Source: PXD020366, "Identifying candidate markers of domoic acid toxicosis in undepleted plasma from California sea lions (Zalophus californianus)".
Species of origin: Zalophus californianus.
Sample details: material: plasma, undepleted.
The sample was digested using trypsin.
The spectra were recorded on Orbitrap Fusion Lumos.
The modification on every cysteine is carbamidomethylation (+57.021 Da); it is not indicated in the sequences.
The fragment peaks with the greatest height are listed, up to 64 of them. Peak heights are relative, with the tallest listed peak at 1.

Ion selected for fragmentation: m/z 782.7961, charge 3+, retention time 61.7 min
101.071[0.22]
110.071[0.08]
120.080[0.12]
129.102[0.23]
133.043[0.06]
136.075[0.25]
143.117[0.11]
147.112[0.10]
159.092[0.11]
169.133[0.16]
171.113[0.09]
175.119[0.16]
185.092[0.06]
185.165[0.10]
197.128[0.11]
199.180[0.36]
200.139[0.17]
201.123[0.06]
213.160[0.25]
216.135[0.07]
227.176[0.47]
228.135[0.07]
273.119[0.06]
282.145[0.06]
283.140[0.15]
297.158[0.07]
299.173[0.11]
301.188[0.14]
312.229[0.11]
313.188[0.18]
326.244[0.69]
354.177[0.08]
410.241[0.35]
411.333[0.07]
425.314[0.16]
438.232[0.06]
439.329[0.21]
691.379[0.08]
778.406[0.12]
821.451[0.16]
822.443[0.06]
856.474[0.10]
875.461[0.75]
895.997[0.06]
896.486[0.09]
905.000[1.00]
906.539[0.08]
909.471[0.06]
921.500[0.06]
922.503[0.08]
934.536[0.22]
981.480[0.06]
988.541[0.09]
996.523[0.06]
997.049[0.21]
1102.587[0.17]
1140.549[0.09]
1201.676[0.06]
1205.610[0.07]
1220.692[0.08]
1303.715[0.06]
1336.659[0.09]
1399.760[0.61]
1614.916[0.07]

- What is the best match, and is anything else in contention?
  LIVLVPPSKPTVNIPSSATIGSR
How sure: 0.99

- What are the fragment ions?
  m/z 143.117: int(IG-CO)
m/z 169.133: int(VP-CO)
m/z 171.113: int(IG)
m/z 175.119: y1+
m/z 185.092: int(PS)
m/z 185.165: int(IV-CO)
m/z 197.128: int(VP)
m/z 199.180: a2+
m/z 200.139: int(NI-CO)
m/z 201.123: int(TV)
m/z 213.160: int(IV)
m/z 216.135: int(SK)
m/z 227.176: b2+
m/z 228.135: int(NI)
m/z 282.145: int(PPS)
m/z 312.229: int(VLV)
m/z 313.188: int(PSK)
m/z 326.244: b3+
m/z 410.241: int(PPSK)
m/z 411.333: a4+
m/z 425.314: int(IVLV)
m/z 438.232: y9++
m/z 439.329: b4+
m/z 691.379: y7+
m/z 778.406: y8+
m/z 856.474: y17++
m/z 875.461: y9+
m/z 895.997: y18-H2O++
m/z 896.486: y18-NH3++
m/z 905.000: y18++
m/z 988.541: y10+
m/z 1102.587: y11+
m/z 1399.760: y14+

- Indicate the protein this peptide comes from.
  Junctional adhesion molecule A (F11R, A0A6J2EK58), residues 125 to 147.